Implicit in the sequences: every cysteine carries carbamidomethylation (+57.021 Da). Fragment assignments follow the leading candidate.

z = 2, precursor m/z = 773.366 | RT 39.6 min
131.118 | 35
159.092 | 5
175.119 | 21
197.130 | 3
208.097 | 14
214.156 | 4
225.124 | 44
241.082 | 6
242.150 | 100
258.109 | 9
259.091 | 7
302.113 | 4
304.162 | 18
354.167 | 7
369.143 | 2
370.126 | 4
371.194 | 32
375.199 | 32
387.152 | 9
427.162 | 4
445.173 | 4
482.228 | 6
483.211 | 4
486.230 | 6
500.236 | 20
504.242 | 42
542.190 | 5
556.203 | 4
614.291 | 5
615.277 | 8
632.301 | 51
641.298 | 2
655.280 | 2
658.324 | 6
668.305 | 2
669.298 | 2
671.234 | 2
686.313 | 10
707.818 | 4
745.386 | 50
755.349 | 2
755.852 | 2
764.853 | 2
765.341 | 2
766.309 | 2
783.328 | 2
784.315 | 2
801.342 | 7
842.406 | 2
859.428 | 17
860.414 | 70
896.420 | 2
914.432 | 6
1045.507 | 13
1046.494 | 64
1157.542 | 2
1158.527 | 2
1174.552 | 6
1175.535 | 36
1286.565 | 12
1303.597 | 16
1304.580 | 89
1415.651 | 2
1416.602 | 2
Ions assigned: 175.119 = y1 +R, 304.162 = y2 +E, 375.199 = y3 +A, 504.242 = y4 +E, 632.301 = y5 +Q, 745.386 = y6 +L, 860.414 = y7 +N[+0.9840], 1046.494 = y8 +W, 1175.535 = y9 +E, 1304.580 = y10 +E, 242.150 = b2 +LQ, 371.194 = b3 +E, 500.236 = b4 +E, 686.313 = b5 +W, 801.342 = b6 +N[+0.9840], 914.432 = b7 +L, 486.230 = y4-18, 614.291 = y5-18, 615.277 = y5-17, 842.406 = y7-18, 1286.565 = y10-18, 707.818 = y11-18^2, 225.124 = b2-17, 354.167 = b3-17, 482.228 = b4-18, 483.211 = b4-17, 668.305 = b5-18, 783.328 = b6-18, 784.315 = b6-17, 896.420 = b7-18, 214.156 = a2, 658.324 = a5, 764.853 = p-17^2, 241.082 = internal-EE-18, 258.109 = internal-QE, 259.091 = internal-EE, 302.113 = internal-WN[+0.9840], 369.143 = internal-QEE-18, 387.152 = internal-QEE, 427.162 = internal-EEW-18, 445.173 = internal-EEW, 159.092 = imm(W)
First choice: LQEEWN[+0.9840]LQEAER
Confidence in the match: confident, 99%
Modified residues: deamidation on N6
Formula: C66H100N18O25
Explained intensity: 85%
Backbone bonds with an ion: 10 of 11
Protein: DNA-dependent metalloprotease SPRTN (SPRTN, Q9H040)
Species: Homo sapiens
Observed mass: 1544.717 Da
Order not fixed by the main ion series: L1-Q2

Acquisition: Organism: Homo sapiens. Digestion enzyme: trypsin. The spectra were recorded with HCD fragmentation.